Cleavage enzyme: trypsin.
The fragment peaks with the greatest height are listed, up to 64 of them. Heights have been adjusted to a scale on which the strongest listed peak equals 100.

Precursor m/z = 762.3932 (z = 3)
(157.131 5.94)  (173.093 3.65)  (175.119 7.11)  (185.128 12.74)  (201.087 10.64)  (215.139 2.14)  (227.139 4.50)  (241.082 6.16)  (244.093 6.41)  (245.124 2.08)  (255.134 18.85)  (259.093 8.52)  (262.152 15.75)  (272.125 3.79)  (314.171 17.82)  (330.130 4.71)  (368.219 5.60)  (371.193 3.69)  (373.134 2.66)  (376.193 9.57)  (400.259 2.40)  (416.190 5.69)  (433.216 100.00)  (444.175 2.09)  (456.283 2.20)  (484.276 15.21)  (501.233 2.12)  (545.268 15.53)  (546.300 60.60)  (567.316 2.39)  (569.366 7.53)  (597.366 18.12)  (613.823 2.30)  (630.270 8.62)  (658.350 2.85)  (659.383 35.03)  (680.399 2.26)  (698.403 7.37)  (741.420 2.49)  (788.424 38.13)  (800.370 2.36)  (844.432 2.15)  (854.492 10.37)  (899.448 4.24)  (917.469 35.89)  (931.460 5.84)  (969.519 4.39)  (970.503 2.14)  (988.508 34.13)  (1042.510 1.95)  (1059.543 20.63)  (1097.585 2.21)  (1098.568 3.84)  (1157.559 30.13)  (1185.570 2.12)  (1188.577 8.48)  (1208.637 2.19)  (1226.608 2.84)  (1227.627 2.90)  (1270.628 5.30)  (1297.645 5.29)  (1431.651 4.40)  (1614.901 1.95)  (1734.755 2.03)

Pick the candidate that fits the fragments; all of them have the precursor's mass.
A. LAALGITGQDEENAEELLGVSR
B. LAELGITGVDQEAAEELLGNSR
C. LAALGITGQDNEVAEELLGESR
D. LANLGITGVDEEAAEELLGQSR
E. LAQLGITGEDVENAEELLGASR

Answer B: LAELGITGVDQEAAEELLGNSR. Matched b and y ions: 3 for A, 22 for B, 3 for C, 3 for D and 7 for E.

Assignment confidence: 0.99
Ions assigned: 175.119: y1 | 262.152: y2 | 376.193: y3 | 433.216: y4 | 546.300: y5 | 659.383: y6 | 788.424: y7 | 917.469: y8 | 988.508: y9 | 1059.543: y10 | 1188.577: y11 | 1431.651: y13 | 185.128: b2 | 314.171: b3 | 484.276: b5 | 597.366: b6 | 698.403: b7 | 854.492: b9 | 969.519: b10 | 1097.585: b11 | 1226.608: b12 | 1297.645: b13 | 245.124: y2-NH3 | 416.190: y4-NH3 | 899.448: y8-H2O | 970.503: y9-H2O | 1042.510: y10-NH3 | 680.399: b7-H2O | 157.131: a2 | 456.283: a5 | 569.366: a6 | 173.093: int AE-CO | 201.087: int AE | 215.139: int IT | 241.082: int EE-H2O | 244.093: int DQ | 259.093: int EE | 272.125: int GVD | 330.130: int AEE | 371.193: int AELG | 373.134: int DQE | 444.175: int DQEA